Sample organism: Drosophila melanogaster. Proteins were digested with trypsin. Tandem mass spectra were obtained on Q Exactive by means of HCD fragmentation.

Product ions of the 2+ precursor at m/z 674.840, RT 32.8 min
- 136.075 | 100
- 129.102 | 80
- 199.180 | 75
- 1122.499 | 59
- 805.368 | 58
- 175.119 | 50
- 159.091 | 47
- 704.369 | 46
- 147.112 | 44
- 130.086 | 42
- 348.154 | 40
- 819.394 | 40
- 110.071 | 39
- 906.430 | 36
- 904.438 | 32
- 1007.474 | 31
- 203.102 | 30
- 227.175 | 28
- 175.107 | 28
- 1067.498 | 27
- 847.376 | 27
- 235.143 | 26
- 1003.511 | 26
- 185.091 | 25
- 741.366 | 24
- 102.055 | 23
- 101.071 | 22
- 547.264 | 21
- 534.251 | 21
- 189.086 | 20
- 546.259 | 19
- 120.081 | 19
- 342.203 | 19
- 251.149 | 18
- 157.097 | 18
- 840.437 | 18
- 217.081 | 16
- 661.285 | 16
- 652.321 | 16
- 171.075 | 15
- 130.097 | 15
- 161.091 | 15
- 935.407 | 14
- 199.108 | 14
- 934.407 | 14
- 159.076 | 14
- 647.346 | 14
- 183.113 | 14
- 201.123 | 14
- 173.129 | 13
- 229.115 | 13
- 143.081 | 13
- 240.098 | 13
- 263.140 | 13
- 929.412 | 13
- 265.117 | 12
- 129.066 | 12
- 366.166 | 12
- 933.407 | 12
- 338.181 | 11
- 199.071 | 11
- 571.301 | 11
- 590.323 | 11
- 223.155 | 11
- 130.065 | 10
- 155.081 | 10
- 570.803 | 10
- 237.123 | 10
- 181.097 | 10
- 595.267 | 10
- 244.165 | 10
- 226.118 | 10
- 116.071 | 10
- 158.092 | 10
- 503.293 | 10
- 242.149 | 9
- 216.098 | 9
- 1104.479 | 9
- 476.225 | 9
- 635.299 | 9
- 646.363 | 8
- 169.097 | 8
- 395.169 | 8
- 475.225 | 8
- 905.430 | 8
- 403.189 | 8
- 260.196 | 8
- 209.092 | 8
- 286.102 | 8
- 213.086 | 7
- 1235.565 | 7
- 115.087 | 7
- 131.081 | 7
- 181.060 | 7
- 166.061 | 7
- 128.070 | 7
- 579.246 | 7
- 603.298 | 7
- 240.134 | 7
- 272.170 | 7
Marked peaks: 158.09 is y1-NH3, 175.12 is y1, 199.18 is a2, 227.18 is b2, 242.15 is int. AAV, 342.20 is b3, 503.29 is y5, 590.32 is y6, 647.35 is y7, 704.37 is y8, 819.39 is y9, 906.43 is y10, 933.41 is b10, 1007.47 is y11, 1122.50 is y12
Best match: ILDTSDGGSSAAVR (99%)
Elemental formula: C54H93N17O23; Theoretical neutral mass: 1347.6630 Da; Share of listed intensity explained: 23%; Cleavages seen: 10 of 13; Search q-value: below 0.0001